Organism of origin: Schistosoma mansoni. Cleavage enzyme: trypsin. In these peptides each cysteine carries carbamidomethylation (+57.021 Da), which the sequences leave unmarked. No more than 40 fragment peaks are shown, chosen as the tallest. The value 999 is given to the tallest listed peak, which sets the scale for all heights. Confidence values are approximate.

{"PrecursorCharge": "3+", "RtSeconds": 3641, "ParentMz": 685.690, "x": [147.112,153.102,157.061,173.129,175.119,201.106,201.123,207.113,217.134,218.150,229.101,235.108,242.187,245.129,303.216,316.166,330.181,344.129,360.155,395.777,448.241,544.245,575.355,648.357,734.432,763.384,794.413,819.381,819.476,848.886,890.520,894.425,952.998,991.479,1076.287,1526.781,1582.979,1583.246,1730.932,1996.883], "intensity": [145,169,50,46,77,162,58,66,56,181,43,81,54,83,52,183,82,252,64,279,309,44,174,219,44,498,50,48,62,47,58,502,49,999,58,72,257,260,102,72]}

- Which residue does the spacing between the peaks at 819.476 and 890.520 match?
  The observed gap, 71.044, agrees with the residue mass of alanine (A), 71.037.

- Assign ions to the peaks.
  147.11 y1; 218.15 y2; 448.24 y4; 648.36 y6; 763.38 y7; 894.43 y8; 991.48 y9; 235.11 b2; 575.36 b5; 819.48 b7; 890.52 b8; 201.12 y2-NH3; 316.17 y6-NH3 2+; 330.18 b3-H2O; 207.11 a2; 201.11 int PM-CO; 217.13 int PF-CO; 229.10 int PM; 242.19 int LK; 245.13 int PF; 344.13 int PMD; 544.25 int PMDTV

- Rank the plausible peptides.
  FSLKVPFASSPMDTVTEAK (99%)

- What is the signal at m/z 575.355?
  Ion b5 is the peak at m/z 575.355: the first 5 residues (FSLKV), charge 1+.

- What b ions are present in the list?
  b2, b5, b7 and b8.

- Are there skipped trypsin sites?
  1, located after K4.

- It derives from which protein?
  Inosine-5'-monophosphate dehydrogenase (G4V9I5), residues 54 to 72.